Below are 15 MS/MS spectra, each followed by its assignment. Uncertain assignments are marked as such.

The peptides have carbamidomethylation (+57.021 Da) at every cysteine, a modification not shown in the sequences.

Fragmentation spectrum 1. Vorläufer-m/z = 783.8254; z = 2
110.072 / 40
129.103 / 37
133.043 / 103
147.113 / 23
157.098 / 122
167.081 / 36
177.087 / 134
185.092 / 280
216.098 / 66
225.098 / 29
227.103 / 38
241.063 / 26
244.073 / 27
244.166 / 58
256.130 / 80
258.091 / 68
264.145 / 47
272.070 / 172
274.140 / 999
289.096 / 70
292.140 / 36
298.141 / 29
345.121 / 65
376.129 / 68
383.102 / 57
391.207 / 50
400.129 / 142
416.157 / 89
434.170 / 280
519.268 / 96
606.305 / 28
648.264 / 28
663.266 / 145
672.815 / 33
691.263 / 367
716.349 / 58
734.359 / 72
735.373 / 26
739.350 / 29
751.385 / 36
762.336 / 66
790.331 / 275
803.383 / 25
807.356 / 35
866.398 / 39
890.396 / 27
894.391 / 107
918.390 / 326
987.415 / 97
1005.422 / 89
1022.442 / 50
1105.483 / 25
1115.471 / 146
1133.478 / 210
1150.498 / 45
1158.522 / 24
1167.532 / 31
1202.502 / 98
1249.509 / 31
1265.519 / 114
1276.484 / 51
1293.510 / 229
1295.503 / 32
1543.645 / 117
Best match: none found

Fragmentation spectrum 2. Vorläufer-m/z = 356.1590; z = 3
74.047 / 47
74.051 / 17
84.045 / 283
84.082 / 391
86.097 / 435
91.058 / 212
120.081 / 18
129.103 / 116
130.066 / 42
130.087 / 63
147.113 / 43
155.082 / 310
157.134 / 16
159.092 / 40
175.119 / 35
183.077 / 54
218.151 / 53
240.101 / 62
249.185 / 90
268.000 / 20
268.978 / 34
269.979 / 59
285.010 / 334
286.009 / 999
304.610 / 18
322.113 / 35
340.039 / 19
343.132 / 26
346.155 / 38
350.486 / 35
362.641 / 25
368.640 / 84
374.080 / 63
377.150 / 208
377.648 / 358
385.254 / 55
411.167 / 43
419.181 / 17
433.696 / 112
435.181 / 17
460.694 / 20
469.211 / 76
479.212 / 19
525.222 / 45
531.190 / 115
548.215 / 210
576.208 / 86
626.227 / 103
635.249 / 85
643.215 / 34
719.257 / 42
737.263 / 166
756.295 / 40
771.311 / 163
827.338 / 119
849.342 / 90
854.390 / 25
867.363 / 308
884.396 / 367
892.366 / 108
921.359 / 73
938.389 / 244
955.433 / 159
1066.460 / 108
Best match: unidentified

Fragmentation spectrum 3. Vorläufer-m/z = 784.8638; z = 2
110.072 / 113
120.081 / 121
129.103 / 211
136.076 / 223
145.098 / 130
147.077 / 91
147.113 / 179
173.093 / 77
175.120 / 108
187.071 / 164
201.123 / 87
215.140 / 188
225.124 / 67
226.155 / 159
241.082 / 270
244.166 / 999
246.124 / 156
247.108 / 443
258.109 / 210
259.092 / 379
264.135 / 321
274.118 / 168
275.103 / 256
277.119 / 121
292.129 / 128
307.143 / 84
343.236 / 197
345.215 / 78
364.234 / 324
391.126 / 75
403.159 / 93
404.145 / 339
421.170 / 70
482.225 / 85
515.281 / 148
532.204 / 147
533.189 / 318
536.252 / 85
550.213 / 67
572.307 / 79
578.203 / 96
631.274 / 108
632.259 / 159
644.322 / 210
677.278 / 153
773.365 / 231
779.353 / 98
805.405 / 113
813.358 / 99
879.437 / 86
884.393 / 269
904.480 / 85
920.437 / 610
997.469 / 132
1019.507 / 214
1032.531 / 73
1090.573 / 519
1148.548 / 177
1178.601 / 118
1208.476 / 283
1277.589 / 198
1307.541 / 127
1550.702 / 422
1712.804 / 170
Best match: QYEEVFEEGDVPK - near certain
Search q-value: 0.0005; Organism: Sordaria macrospora; Specificity: one end was not made by the enzyme
Peaks accounted for:
- 120.081: immonium F
- 129.103: y1-H2O
- 136.076: immonium Y
- 147.113: y1
- 187.071: int(EG)
- 226.155: y2-H2O
- 241.082: int(EE-H2O)
- 244.166: y2
- 259.092: int(EE)
- 264.135: a2
- 274.118: b2-H2O
- 275.103: b2-NH3
- 277.119: int(FE)
- 292.129: b2
- 343.236: y3
- 403.159: b3-H2O
- 404.145: b3-NH3
- 421.170: b3
- 515.281: y5
- 532.204: b4-H2O
- 533.189: b4-NH3
- 550.213: b4
- 631.274: b5-H2O
- 632.259: b5-NH3
- 644.322: y6
- 773.365: y7
- 920.437: y8
- 1019.507: y9
- 1148.548: y10
- 1208.476: b10-H2O
- 1277.589: y11
- 1307.541: b11-H2O

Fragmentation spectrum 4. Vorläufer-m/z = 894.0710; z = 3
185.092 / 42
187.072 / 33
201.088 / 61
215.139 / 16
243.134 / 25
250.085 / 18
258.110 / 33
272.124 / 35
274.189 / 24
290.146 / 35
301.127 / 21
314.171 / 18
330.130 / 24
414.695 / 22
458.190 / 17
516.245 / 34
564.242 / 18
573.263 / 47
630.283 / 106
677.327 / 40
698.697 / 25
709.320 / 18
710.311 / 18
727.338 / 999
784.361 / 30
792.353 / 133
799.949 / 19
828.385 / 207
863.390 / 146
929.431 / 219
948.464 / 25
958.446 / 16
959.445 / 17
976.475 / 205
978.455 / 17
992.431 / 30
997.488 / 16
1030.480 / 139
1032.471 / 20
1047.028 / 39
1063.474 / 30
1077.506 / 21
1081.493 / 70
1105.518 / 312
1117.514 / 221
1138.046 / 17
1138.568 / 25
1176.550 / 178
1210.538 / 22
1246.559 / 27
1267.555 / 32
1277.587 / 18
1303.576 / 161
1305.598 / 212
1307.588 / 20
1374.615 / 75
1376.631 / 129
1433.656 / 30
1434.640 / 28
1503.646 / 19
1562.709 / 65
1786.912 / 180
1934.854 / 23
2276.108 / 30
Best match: YRDEIDALEAEAGESTTTPGGPEDR via the M+1 peak - near certain
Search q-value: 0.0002; Organism: Sordaria macrospora
Peaks accounted for:
- 187.072: int(DA)
- 201.088: int(EA)
- 215.139: int(EI-CO)
- 243.134: int(EI)
- 258.110: int(EAG)
- 272.124: int(AEA)
- 290.146: y2
- 314.171: int(ALE)
- 330.130: int(EAE)
- 414.695: y8++
- 516.245: y4
- 564.242: b4
- 573.263: y5
- 630.283: y6
- 677.327: b5
- 710.311: y7-NH3
- 727.338: y7
- 792.353: b6
- 828.385: y8
- 863.390: b7
- 929.431: y9
- 959.445: b8-NH3
- 976.475: b8
- 1030.480: y10
- 1105.518: b9
- 1117.514: y11
- 1176.550: b10
- 1246.559: y12
- 1303.576: y13
- 1305.598: b11
- 1374.615: y14
- 1376.631: b12
- 1433.656: b13
- 1503.646: y15
- 1562.709: b14
- 1934.854: b18-H2O

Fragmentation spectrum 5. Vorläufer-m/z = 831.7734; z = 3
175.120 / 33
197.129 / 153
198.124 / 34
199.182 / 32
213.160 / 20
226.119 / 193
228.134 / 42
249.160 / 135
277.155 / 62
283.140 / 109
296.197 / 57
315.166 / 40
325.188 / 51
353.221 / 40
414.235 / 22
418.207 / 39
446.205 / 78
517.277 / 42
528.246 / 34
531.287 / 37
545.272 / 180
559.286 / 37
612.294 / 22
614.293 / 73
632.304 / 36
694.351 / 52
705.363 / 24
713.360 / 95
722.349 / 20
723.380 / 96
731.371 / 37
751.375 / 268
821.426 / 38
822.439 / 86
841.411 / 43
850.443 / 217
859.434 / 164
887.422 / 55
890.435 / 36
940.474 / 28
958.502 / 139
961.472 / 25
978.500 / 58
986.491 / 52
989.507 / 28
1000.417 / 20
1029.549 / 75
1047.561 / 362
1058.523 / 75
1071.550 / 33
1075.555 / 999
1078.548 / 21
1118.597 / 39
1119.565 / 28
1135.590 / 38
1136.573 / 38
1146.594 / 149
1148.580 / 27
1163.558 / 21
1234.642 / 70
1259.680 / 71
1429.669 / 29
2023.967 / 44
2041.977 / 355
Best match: YLPGQYVSVQVLAPQVGYLQS(+27.99)R - very likely
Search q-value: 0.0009; Organism: Sordaria macrospora
Peaks accounted for:
- 175.120: y1
- 198.124: int(PQ-CO)
- 213.160: int(VL)
- 226.119: int(PQ)
- 228.134: int(VQ)
- 249.160: a2
- 277.155: b2
- 283.140: int(PGQ)
- 315.166: int(SVQ)
- 325.188: int(PQV)
- 414.235: int(VSVQ)
- 418.207: y3
- 446.205: int(PGQY)
- 531.287: y4
- 545.272: int(PGQYV)
- 559.286: b5
- 632.304: int(PGQYVS)
- 694.351: y5
- 722.349: b6
- 751.375: y6
- 821.426: b7
- 850.443: y7
- 890.435: b8-H2O
- 961.472: y8-NH3
- 978.500: y8
- 989.507: b9-H2O
- 1058.523: y9-NH3
- 1075.555: y9
- 1135.590: b10
- 1146.594: y10
- 1234.642: b11
- 1259.680: y11

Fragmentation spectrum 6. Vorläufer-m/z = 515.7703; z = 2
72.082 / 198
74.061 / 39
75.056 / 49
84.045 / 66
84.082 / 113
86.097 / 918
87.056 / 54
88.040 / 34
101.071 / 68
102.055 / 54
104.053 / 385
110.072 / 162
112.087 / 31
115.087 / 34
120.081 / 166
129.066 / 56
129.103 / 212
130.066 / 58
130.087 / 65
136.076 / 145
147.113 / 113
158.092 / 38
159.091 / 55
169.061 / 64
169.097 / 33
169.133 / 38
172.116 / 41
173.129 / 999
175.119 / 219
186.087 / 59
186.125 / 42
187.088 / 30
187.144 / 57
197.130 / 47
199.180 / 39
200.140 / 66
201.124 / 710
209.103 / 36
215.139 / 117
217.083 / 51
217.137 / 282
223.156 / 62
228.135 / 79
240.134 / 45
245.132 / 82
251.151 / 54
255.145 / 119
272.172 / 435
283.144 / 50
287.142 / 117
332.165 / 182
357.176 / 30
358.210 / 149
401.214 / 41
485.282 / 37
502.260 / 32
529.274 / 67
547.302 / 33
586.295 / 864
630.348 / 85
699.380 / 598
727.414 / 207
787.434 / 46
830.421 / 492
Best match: SLMLGQEPR - near certain
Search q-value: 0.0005; Organism: Sordaria macrospora; Specificity: one end was not made by the enzyme
Peaks accounted for:
- 84.045: immonium E-H2O
- 86.097: immonium L/I
- 101.071: immonium Q
- 102.055: immonium E
- 104.053: immonium M
- 112.087: immonium R-NH3
- 158.092: y1-NH3
- 173.129: a2
- 175.119: y1
- 186.087: int(GQ)
- 201.124: b2
- 217.137: int(LM-CO)
- 245.132: int(LM)
- 255.145: y2-NH3
- 272.172: y2
- 332.165: b3
- 401.214: y3
- 529.274: y4
- 586.295: y5
- 699.380: y6
- 830.421: y7

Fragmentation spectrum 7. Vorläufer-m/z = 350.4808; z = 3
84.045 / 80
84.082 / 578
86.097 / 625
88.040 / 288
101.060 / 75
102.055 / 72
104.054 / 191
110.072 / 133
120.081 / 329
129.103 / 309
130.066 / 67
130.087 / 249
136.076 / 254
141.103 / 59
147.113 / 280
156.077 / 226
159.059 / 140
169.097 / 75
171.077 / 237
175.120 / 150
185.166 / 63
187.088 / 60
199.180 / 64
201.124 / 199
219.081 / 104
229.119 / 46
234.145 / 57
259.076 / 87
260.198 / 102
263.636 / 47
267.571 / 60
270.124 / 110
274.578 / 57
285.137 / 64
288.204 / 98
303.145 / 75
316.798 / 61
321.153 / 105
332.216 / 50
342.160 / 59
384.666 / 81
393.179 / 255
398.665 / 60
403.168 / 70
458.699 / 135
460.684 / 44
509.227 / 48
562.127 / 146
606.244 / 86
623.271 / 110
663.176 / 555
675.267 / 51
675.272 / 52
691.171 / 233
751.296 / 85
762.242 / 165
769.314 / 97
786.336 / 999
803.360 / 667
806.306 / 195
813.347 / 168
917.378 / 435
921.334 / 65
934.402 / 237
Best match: DMYNEVLK + a calcium ion in place of two protons (+37.947 Da) (site open) - very likely
Organism: Sordaria macrospora
Peaks accounted for:
- 84.082: immonium K-NH3
- 86.097: immonium L/I
- 88.040: a1
- 104.054: immonium M
- 129.103: y1-H2O
- 130.087: y1-NH3
- 136.076: immonium Y
- 147.113: y1
- 219.081: a2
- 260.198: y2
- 393.179: y6-H2O++
- 458.699: y7-H2O++
- 509.227: y4-NH3
- 623.271: y5-NH3
- 663.176: a5
- 691.171: b5
- 786.336: y6-NH3
- 803.360: y6
- 917.378: y7-NH3
- 934.402: y7

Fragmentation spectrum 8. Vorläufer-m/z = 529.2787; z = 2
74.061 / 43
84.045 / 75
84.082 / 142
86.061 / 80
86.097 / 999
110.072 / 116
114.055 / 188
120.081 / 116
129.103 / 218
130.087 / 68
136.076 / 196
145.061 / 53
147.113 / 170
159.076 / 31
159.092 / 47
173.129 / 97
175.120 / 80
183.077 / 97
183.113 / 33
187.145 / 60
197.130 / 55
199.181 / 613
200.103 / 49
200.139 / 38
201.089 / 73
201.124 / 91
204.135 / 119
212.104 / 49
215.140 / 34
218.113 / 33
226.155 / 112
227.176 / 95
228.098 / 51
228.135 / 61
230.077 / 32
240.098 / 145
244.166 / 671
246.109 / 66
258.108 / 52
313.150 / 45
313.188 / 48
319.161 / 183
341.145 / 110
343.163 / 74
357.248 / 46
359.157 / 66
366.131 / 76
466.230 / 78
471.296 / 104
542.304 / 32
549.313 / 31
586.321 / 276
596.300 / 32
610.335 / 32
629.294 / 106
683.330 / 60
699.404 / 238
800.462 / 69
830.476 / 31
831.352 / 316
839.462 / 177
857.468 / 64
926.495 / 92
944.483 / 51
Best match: AEGTLDNLPK - near certain
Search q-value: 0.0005; Organism: Sordaria macrospora; Specificity: one end was not made by the enzyme
Peaks accounted for:
- 74.061: immonium T
- 84.045: immonium E-H2O
- 84.082: immonium K-NH3
- 86.097: immonium L/I
- 129.103: y1-H2O
- 130.087: y1-NH3
- 147.113: y1
- 159.076: int(GT)
- 183.077: b2-H2O
- 187.145: int(TL-CO)
- 197.130: int(TL-H2O)
- 200.139: int(NL-CO)
- 201.089: b2
- 215.140: int(TL)
- 226.155: y2-H2O
- 228.135: int(NL)
- 230.077: int(DN)
- 240.098: b3-H2O
- 244.166: y2
- 258.108: b3
- 341.145: b4-H2O
- 343.163: int(LDN)
- 357.248: y3
- 359.157: b4
- 471.296: y4
- 586.321: y5
- 699.404: y6
- 800.462: y7
- 839.462: y8-H2O
- 857.468: y8

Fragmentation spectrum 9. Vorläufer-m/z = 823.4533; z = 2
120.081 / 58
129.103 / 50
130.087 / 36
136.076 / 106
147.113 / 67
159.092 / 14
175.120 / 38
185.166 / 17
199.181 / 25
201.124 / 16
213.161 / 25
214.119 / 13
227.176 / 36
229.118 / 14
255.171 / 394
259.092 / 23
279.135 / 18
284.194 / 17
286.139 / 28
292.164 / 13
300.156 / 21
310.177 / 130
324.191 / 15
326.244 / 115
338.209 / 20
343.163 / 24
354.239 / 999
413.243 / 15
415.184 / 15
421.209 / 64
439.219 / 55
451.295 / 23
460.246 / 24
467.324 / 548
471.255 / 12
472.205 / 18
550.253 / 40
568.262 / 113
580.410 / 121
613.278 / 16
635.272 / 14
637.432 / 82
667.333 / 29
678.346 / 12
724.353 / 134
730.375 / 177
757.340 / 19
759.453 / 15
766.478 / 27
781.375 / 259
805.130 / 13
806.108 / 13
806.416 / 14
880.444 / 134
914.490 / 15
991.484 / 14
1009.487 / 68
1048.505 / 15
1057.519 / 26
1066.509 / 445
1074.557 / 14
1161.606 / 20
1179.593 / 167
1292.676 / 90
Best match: (+27.99)-ILVLLGEVGGVEEYK - very likely
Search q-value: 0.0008; Organism: Sordaria macrospora
Peaks accounted for:
- 129.103: y1-H2O
- 130.087: y1-NH3
- 136.076: immonium Y
- 147.113: y1
- 185.166: int(LV-CO)
- 201.124: int(EV-CO)
- 213.161: int(LV)
- 214.119: int(VGG)
- 227.176: a2
- 229.118: int(EV)
- 255.171: b2
- 259.092: int(EE)
- 286.139: int(GEV)
- 292.164: y2-H2O
- 300.156: int(LGE)
- 310.177: y2
- 326.244: a3
- 343.163: int(GEVG)
- 354.239: b3
- 413.243: int(LLGE)
- 415.184: int(GVEE)
- 421.209: y3-H2O
- 439.219: y3
- 467.324: b4
- 550.253: y4-H2O
- 568.262: y4
- 580.410: b5
- 637.432: b6
- 667.333: y5
- 724.353: y6
- 766.478: b7
- 781.375: y7
- 880.444: y8
- 991.484: y9-H2O
- 1009.487: y9
- 1048.505: y10-H2O
- 1066.509: y10
- 1179.593: y11
- 1292.676: y12

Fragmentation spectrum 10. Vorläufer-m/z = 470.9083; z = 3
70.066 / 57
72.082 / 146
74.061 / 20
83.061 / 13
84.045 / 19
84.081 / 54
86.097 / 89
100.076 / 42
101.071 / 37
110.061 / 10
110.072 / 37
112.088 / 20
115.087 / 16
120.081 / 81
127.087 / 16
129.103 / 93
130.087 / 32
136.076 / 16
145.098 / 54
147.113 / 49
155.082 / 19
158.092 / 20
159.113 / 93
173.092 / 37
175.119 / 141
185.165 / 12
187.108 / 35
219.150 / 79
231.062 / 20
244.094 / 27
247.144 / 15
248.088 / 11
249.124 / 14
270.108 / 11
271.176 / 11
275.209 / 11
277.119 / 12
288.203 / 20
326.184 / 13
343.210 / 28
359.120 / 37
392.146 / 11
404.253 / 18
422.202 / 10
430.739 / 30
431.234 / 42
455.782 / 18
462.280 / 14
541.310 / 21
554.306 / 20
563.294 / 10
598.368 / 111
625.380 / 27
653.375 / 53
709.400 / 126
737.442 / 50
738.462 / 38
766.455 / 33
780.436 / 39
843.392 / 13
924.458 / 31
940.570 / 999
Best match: ATDDQVAPAHSGLK via the M+1 peak - near certain
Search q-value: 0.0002; Organism: Sordaria macrospora
Peaks accounted for:
- 70.066: immonium P
- 72.082: immonium V
- 74.061: y1++
- 84.045: immonium Q-NH3
- 84.081: immonium K-NH3
- 86.097: immonium L/I
- 101.071: immonium Q
- 110.072: immonium H
- 129.103: y1-H2O
- 130.087: y1-NH3
- 145.098: a2
- 147.113: y1
- 155.082: b2-H2O
- 159.113: y3++
- 173.092: b2
- 270.108: b3-H2O
- 359.120: int(DDQ)
- 404.253: y4
- 541.310: y5
- 563.294: int(PAHSGL)
- 709.400: y7
- 780.436: y8

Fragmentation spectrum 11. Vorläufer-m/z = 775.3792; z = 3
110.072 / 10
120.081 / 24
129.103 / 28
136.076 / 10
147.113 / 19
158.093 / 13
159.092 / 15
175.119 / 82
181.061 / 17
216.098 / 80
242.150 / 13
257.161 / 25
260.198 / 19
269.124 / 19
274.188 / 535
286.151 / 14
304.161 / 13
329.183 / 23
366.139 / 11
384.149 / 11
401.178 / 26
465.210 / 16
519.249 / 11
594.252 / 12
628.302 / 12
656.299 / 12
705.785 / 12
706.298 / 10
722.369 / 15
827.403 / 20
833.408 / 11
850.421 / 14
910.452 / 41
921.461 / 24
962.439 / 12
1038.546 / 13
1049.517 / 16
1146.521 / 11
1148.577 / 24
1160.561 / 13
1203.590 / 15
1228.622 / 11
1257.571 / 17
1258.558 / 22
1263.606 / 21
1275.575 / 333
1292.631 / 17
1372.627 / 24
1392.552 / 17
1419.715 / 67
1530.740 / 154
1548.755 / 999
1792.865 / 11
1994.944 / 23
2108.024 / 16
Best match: SQLAMAFFDHHKPSYTSDLK via the M+1 peak - very likely
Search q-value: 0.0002; Organism: Sordaria macrospora
Peaks accounted for:
- 110.072: immonium H
- 120.081: immonium F
- 129.103: y1-H2O
- 136.076: immonium Y
- 147.113: y1
- 216.098: b2
- 260.198: y2
- 329.183: b3
- 910.452: y8
- 1038.546: y9
- 1792.865: y15
- 1994.944: y17
- 2108.024: y18

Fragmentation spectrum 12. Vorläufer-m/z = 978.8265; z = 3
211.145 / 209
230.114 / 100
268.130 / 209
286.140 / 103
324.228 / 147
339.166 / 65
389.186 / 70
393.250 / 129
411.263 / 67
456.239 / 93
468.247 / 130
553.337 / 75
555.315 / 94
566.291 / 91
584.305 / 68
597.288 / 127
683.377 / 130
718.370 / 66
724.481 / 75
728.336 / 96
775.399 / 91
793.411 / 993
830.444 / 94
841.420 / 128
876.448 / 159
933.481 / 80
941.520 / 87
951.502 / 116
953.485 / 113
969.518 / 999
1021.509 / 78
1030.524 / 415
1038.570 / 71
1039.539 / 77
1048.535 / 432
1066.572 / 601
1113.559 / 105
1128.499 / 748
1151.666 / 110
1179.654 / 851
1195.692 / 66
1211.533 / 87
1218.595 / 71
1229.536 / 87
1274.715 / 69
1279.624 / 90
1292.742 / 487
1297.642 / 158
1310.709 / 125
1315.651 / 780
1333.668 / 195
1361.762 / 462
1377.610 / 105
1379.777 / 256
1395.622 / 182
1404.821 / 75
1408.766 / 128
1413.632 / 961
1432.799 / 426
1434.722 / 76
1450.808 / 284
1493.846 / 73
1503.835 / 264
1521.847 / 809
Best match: KLGHSEFGLPILSAAPSTPGT(+79.97)PVESSFK - very likely
Organism: Sordaria macrospora
Peaks accounted for:
- 211.145: int(LP)
- 230.114: int(SAA)
- 268.130: int(PST-H2O)
- 286.140: int(PST)
- 324.228: int(LPI)
- 411.263: int(PILS)
- 468.247: y4
- 553.337: int(PILSAA)
- 566.291: y11-H3PO4++
- 597.288: y5
- 775.399: y7-H2O
- 793.411: y7
- 876.448: y8-H3PO4
- 941.520: a9
- 951.502: b9-H2O
- 969.518: b9
- 1030.524: y10-H3PO4
- 1038.570: a10
- 1066.572: b10
- 1128.499: y10
- 1151.666: a11
- 1179.654: b11
- 1211.533: y11-H2O
- 1218.595: y12-H3PO4
- 1229.536: y11
- 1292.742: b12
- 1315.651: y13-H3PO4
- 1361.762: b13-H2O
- 1379.777: b13
- 1395.622: y13-H2O
- 1413.632: y13
- 1432.799: b14-H2O
- 1450.808: b14
- 1493.846: a15
- 1503.835: b15-H2O
- 1521.847: b15

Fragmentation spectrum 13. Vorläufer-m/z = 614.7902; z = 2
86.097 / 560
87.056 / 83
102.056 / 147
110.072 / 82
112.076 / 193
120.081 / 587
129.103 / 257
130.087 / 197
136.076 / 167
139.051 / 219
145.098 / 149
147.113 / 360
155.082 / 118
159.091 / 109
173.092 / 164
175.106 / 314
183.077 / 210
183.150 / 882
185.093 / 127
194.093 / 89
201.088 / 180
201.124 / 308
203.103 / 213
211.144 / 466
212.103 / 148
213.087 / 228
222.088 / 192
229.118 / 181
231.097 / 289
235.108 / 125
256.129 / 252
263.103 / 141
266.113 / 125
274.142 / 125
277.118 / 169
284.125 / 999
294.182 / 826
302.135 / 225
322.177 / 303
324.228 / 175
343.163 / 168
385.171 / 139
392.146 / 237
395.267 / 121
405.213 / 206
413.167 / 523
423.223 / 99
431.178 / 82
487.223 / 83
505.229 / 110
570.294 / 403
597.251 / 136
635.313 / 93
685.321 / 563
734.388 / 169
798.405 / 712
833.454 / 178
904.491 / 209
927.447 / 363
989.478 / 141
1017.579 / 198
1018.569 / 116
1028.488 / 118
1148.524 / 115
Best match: (+27.99)-TATEIDFEFK - very likely
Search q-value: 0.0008; Organism: Sordaria macrospora
Peaks accounted for:
- 86.097: immonium L/I
- 102.056: a1
- 120.081: immonium F
- 129.103: y1-H2O
- 130.087: y1-NH3
- 147.113: y1
- 173.092: a2
- 183.077: b2-H2O
- 201.088: b2
- 201.124: int(ID-CO)
- 203.103: int(TE-CO)
- 213.087: int(TE-H2O)
- 229.118: int(ID)
- 231.097: int(TE)
- 235.108: int(DF-CO)
- 263.103: int(DF)
- 274.142: a3
- 277.118: int(FE)
- 284.125: b3-H2O
- 294.182: y2
- 302.135: b3
- 343.163: y5++
- 392.146: int(DFE)
- 405.213: y3-H2O
- 413.167: b4-H2O
- 423.223: y3
- 431.178: b4
- 505.229: int(EIDF)
- 570.294: y4
- 685.321: y5
- 798.405: y6
- 927.447: y7
- 1028.488: y8

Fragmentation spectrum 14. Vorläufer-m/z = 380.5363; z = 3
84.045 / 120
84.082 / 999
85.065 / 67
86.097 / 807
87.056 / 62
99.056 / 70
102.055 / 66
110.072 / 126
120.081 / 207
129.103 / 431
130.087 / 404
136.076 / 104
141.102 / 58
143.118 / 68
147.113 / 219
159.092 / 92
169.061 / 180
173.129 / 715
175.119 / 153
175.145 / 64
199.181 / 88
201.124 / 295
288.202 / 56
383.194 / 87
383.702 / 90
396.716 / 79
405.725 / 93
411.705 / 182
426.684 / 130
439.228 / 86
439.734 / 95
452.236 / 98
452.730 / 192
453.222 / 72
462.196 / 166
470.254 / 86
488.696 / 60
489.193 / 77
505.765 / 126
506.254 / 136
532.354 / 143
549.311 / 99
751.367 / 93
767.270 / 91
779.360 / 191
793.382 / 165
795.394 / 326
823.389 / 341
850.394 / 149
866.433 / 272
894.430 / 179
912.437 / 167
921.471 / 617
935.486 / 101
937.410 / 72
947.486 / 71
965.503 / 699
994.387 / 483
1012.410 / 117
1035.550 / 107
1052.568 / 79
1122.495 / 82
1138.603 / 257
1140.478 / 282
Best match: SLEILQTAVK with a calcium ion in place of two protons (+37.947 Da); the site is not settled - very likely
Organism: Sordaria macrospora
Peaks accounted for:
- 84.045: immonium Q-NH3
- 84.082: immonium K-NH3
- 86.097: immonium L/I
- 129.103: y1-H2O
- 130.087: y1-NH3
- 147.113: y1
- 173.129: a2
- 201.124: b2
- 795.394: a7
- 823.389: b7
- 866.433: a8
- 894.430: b8
- 921.471: y8-H2O
- 1035.550: y9-NH3
- 1052.568: y9

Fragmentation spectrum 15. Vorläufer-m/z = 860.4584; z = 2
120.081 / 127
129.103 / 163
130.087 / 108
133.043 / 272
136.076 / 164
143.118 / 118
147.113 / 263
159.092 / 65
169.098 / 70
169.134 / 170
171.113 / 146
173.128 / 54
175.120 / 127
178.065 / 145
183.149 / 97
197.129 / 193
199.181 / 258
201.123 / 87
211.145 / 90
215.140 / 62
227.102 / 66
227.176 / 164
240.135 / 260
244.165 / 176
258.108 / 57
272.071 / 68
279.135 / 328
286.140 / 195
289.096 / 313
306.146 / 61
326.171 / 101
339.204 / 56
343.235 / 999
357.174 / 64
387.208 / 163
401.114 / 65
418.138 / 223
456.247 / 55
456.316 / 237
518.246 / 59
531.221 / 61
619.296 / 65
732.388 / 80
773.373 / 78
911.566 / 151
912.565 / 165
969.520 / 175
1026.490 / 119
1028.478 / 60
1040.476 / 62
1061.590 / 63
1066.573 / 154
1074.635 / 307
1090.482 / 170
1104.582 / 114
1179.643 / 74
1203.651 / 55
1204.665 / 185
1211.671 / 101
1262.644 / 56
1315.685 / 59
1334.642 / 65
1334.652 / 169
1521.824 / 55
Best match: LLCQ(+0.98)EYGADVLLPVK via the M+1 peak - toss-up; LLCQEYGADVLLPVK via the M+2 peak - long shot
Either deamidation, or the instrument picked a heavier isotope.
Organism: Sordaria macrospora
Peaks accounted for under the best match:
- 129.103: y1-H2O
- 130.087: y1-NH3
- 133.043: immonium C(cam)
- 136.076: immonium Y
- 147.113: y1
- 199.181: a2
- 227.176: b2
- 286.140: int(ADV)
- 343.235: y3
- 387.208: b3
- 456.316: y4
- 911.566: y9
- 912.565: y9 13C
- 1074.635: y10
- 1203.651: y11
- 1315.685: y12-NH3

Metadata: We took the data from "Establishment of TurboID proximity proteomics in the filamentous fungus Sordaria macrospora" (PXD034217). The sample analysed here came from Sordaria macrospora. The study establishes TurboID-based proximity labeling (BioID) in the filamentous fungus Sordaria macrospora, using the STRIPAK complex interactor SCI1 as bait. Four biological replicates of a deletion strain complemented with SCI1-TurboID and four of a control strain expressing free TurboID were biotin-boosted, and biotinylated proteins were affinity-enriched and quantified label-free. Protein cleavage by trypsin. The instrument in this experiment was Q Exactive HF. These are deconvoluted peaks, so an ion of higher charge, the precursor included, can appear at its 1+ m/z.